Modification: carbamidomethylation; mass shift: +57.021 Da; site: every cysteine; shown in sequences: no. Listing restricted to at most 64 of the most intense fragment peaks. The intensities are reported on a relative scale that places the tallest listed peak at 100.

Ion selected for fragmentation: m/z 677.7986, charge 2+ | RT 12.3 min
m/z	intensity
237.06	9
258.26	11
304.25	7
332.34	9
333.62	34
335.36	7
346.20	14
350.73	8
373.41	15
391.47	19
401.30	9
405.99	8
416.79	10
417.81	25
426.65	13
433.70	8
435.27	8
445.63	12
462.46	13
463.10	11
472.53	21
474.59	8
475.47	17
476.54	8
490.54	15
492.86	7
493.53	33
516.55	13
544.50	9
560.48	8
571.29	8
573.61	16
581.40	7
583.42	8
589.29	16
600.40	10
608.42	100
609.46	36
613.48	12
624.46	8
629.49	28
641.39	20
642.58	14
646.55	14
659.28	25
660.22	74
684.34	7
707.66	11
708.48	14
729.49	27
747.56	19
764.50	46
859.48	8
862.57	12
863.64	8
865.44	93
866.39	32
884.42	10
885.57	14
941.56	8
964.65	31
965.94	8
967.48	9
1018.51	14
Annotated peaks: 493.53: y5 | 608.42: y6 | 707.66: y7 | 764.50: y8 | 865.44: y9 | 964.65: y10 | 391.47: b4 | 490.54: b5 | 747.56: b8 | 862.57: b9 | 475.47: y5-18 | 373.41: b4-18 | 729.49: b8-18 | 1018.51: b11-18 | 462.46: a5 | 609.46: y6 13C | 863.64: b9 13C | 866.39: y9 13C
Proposed peptide: ADGM[+15.9949]VTGVDSSSGR
Match confidence: 99%
Formula: C51H87N17O24S | Calculated mass: 1353.5831 Da

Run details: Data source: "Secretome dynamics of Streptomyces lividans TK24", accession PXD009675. Organism: Streptomyces lividans TK24. Conditions of this sample: strain: TK24; material: culture supernatant (secretome); medium: minimal medium; time: late-log exponential phase; method: in-solution digestion. Protease for the digest: trypsin. Frag. method: CID. Fragment masses are of low resolution, good to about 0.5 m/z.